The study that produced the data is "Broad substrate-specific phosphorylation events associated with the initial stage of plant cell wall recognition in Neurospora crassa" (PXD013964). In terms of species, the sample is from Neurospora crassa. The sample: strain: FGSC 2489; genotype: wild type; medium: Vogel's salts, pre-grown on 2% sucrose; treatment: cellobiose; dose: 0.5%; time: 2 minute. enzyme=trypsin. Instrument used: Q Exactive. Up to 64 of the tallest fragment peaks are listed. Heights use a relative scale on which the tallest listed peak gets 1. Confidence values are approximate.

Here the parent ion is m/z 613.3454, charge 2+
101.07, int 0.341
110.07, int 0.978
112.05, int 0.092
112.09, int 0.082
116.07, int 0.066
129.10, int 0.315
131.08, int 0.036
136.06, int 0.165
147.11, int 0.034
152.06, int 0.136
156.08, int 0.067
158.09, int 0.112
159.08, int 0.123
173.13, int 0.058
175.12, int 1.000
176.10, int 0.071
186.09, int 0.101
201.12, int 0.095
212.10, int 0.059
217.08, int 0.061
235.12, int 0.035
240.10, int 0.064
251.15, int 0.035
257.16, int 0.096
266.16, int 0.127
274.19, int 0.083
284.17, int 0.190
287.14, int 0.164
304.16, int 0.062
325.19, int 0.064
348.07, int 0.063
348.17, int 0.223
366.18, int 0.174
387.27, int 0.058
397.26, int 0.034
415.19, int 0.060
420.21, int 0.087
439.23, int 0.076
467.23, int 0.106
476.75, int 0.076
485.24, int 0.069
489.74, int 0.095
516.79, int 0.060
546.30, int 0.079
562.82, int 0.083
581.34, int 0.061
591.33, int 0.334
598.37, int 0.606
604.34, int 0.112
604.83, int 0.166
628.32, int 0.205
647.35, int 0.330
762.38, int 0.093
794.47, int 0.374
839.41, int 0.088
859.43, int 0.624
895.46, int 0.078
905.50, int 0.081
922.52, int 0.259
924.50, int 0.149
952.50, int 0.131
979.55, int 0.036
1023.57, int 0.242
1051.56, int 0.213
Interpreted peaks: 175.12 [y1 +R], 274.19 [y2 +V], 387.27 [y3 +I], 598.37 [y5 +PN], 562.82 [y10 2+], 159.08 [b2 +TG], 287.14 [b3 +Q], 415.19 [b4 +Q], 628.32 [b6 +GR], 839.41 [b8 +PN], 420.21 [b8 2+], 952.50 [b9 +I], 476.75 [b9 2+], 1051.56 [b10 +V], 158.09 [y1-NH3], 257.16 [y2-NH3], 581.34 [y5-NH3], 794.47 [y7-NH3], 922.52 [y8-NH3], 131.08 [a2], 924.50 [a9], 1023.57 [a10], 604.34 [parent-H2O 2+], 604.83 [parent-NH3 2+], 186.09 [GQ internal], 212.10 [PN internal], 325.19 [PNI internal], 101.07 [imm(Q)], 112.09 [imm(R-NH3)]
Peptide matches:
#1 TGQQGRPNIVR: 90%
Formula: C50H88N20O16
Intensity explained: 50%
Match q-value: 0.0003
Protein match: Multisynthetase complex auxiliary component p43 (NCU06307, Q7SAC3)
Species: Neurospora crassa
Measured neutral mass: 1224.676 Da
Order taken from the database: G5-R6, P7-N8